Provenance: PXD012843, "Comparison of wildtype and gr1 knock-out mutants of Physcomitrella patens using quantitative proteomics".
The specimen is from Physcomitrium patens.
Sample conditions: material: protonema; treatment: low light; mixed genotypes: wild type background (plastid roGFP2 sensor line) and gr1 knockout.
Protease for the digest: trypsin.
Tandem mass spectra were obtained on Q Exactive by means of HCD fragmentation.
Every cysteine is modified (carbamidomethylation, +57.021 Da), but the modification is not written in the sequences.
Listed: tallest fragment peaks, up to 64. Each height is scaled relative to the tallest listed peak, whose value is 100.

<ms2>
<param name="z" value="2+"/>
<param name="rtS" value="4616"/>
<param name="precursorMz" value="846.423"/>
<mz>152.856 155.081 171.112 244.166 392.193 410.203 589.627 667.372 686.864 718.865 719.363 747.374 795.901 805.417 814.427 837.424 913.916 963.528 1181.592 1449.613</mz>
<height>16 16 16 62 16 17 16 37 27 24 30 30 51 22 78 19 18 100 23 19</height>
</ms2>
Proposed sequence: TPGPGTAM(+15.99)PQAPAGPTPK
How sure: very likely, 90%
Mods: oxidation on M8; Elemental formula: C73H118N20O24S; Calculated monoisotopic mass: 1690.8349 Da; Bonds covered: 8 of 17; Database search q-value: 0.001
Peaks accounted for:
  963.528 y10+
  814.427 precursor-CH4SO++
  244.166 y2+
  795.901 y17++
  667.372 y7+
  719.363 y15++ 13C
  747.374 y16++
  686.864 y15-CH4SO++
  718.865 y15++
  1181.592 y12+
  837.424 precursor-H2O++
  410.203 b5+
  155.081 internal PG
  392.193 b5-H2O+
  171.112 a2+